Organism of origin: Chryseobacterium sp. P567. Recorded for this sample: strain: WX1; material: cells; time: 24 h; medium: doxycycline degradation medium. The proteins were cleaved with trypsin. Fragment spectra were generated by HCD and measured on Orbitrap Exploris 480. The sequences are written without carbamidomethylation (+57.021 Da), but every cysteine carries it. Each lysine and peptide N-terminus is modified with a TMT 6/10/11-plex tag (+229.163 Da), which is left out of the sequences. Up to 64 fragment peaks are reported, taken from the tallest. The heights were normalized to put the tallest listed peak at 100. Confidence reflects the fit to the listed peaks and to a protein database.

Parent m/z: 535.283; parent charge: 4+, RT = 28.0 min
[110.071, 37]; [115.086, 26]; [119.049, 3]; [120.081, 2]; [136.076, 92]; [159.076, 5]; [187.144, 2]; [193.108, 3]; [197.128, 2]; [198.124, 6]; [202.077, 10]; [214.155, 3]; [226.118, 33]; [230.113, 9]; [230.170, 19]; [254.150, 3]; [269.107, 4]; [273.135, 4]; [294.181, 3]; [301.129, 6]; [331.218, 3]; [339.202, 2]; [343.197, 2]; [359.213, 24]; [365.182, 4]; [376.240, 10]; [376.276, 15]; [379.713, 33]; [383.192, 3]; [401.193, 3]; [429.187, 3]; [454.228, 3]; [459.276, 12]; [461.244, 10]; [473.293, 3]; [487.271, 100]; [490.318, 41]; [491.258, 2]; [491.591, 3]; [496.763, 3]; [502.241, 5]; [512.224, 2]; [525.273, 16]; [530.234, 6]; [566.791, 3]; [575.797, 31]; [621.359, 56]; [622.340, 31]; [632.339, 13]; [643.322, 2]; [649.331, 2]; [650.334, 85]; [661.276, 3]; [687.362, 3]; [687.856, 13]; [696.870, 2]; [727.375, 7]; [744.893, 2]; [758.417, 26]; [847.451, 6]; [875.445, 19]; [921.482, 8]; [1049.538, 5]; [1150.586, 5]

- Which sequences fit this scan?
  EQYPQITGAFHM(+15.99)NK
Chance of being right: 85%
Competing matches: EQYPQITGAFH(+15.99)MNK, 10%

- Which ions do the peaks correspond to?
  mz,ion
110.07,H immonium
120.08,F immonium
136.08,Y immonium
159.08,int TG
198.12,int PQ-28
226.12,int PQ
230.11,int TGA
230.17,cleaved tag
331.22,a1
339.20,int PQI
343.20,int QIT
359.21,b1
376.28,y1
459.28,a2
461.24,y5^2+
473.29,y2-17
487.27,b2
490.32,y2
496.76,y6^2+
525.27,y7^2+
566.79,y8-18^2+
575.80,y8^2+
622.34,a3
632.34,y9^2+
650.33,b3
687.36,y10-18^2+
687.86,y10-17^2+
744.89,y11^2+
847.45,a5
875.45,b5
921.48,y5
1049.54,y7
1150.59,y8

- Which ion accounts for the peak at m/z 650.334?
  The ion b3 accounts for m/z 650.334: the first 3 residues (EQY), charge 1+.

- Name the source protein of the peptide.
  MmcQ-like protein (AOB46_12705, A0A0N0IVQ2, Chryseobacterium indologenes), residues 62 to 75.

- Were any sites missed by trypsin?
  None present.

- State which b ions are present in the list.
  b1, b2, b3 and b5.